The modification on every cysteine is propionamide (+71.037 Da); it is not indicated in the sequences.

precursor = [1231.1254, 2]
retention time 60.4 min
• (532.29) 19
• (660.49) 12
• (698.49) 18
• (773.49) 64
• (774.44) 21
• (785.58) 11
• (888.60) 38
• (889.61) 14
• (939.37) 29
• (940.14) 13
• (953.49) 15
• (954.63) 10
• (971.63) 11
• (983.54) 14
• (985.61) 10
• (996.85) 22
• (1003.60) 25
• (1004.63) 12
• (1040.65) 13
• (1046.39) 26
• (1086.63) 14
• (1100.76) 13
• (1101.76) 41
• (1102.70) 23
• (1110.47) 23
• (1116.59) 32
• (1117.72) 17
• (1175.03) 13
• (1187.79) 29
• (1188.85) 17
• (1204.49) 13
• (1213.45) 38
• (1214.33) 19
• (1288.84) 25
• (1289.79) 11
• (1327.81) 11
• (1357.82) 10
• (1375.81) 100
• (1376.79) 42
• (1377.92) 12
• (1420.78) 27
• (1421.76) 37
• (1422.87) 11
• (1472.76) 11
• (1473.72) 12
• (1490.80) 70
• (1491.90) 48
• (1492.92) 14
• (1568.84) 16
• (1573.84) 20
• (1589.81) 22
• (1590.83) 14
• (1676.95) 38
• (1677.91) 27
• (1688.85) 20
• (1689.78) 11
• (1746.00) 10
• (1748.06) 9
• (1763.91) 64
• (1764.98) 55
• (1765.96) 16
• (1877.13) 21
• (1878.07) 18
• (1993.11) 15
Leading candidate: LEQVDISSVDSTALDDLKAEQGK
Match confidence: 0.90
Could also be: none
Modified residues: none | Molecular formula: C103H173N27O42 | Intensity explained: 69% | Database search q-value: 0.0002 | Precursor neutral mass: 2460.236 Da | Order not fixed by the main ion series: L1-Q3, A19-K23
Peak assignments: 1375.81 y13+; 1490.80 y14+; 1763.91 y17+; 773.49 y7+; 1764.98 y17+ 13C; 1491.90 y14+ 13C; 1376.79 y13+ 13C; 888.60 y8+; 1676.95 y16+; 1116.59 y10+; 1187.79 y11+; 1677.91 y16+ 13C; 1046.39 y20++; 1003.60 y9+; 1288.84 y12+; 1589.81 y15+; 996.85 y19++; 1877.13 y18+; 774.44 y7+ 13C; 1688.85 b16+; 1573.84 b15+; 532.29 y5+; 1878.07 y18+ 13C; 698.49 b6+; 1188.85 y11+ 13C; 1117.72 y10+ 13C; 889.61 y8+ 13C; 1086.63 b10+; 1590.83 y15+ 13C; 660.49 y6+; 1004.63 y9+ 13C; 1327.81 b13-H2O+; 785.58 b7+; 1689.78 b16+ 13C; 1289.79 y12+ 13C; 971.63 b9+; 985.61 y9-H2O+; 1357.82 y13-H2O+

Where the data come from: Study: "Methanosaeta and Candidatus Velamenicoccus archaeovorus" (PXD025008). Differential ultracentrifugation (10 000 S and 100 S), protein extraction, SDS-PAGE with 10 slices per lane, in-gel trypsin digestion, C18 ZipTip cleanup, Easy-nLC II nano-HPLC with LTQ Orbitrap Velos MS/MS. Proteins were digested with trypsin. Instrument: LTQ Orbitrap Velos, CID. Fragments were measured at unit resolution, so match them within 0.5 m/z.